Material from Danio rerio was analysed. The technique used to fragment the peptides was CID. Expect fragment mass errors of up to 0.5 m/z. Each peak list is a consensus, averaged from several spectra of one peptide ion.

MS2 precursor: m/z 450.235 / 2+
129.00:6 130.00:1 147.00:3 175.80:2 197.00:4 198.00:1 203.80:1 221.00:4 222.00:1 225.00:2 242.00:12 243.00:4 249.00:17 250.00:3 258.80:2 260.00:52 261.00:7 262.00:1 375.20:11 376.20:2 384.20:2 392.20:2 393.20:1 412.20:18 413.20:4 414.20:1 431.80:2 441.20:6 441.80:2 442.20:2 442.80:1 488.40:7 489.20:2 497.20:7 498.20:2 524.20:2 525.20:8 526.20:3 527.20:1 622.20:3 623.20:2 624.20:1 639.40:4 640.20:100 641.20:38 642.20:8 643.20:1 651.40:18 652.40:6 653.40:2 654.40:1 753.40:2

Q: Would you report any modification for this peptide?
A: Yes. What should be reported: cyclisation to pyroglutamate on Q1.

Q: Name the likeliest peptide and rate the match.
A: Q[Gln->pyro-Glu]HYIDLK
Match probability: 0.99
Runners-up: none in contention

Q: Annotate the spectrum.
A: 640.20 -> b5, 260.00 -> y2, 641.20 -> b5 isotope, 412.20 -> b3, 651.40 -> y5, 249.00 -> b2, 242.00 -> y2-H2O, 375.20 -> y3, 525.20 -> b4, 497.20 -> a4, 488.40 -> y4, 652.40 -> y5 isotope, 441.20 -> precursor-H2O++, 129.00 -> y1-H2O, 221.00 -> a2, 413.20 -> b3 isotope, 622.20 -> b5-H2O, 526.20 -> b4 isotope, 147.00 -> y1, 376.20 -> y3 isotope, 489.20 -> y4 isotope

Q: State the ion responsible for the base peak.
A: For m/z 640.20, the assignment is b5: the first 5 residues (QHYID), charge 1+.

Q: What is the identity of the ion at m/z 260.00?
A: The signal at m/z 260.00 is annotated y2: the last 2 residues (LK), charge 1+.

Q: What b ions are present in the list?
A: b2, b3, b4 and b5.